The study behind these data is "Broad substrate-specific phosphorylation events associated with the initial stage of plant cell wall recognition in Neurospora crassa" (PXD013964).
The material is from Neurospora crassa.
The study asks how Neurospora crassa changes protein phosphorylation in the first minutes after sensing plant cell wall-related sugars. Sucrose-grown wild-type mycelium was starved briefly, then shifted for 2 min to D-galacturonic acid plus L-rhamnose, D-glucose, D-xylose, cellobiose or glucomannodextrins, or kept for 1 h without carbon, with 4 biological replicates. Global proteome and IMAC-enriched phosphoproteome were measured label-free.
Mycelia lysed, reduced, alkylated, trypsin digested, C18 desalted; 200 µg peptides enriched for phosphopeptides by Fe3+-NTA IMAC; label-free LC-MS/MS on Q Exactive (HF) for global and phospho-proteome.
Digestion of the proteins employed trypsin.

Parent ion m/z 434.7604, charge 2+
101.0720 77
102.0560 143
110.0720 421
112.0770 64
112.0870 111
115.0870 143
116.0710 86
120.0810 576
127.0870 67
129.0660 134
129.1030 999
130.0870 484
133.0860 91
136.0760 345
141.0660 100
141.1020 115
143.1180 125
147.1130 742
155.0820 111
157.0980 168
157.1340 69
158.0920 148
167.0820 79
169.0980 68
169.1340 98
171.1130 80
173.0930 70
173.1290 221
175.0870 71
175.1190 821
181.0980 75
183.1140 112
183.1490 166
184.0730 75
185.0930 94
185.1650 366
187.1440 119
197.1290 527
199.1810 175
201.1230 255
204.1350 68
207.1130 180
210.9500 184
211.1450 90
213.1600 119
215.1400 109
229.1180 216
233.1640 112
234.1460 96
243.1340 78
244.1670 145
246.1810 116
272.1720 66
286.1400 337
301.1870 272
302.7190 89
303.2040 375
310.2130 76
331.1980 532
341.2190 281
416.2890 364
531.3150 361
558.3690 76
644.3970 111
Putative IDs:
1. (pyro)-QLIPSISK (prob. 0.98)
Chemical formula: C40H69N9O12
Theoretical neutral mass: 867.5066 Da
Mass error: -0.4 ppm
Matched intensity: 28%
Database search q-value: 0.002
Peak identities: {"101.0720": "imm Q", "129.1030": "y1-H2O", "130.0870": "y1-NH3", "147.1130": "y1", "197.1290": "a2", "207.1130": "b2-H2O", "234.1460": "y2", "310.2130": "a3", "531.3150": "y5", "644.3970": "y6"}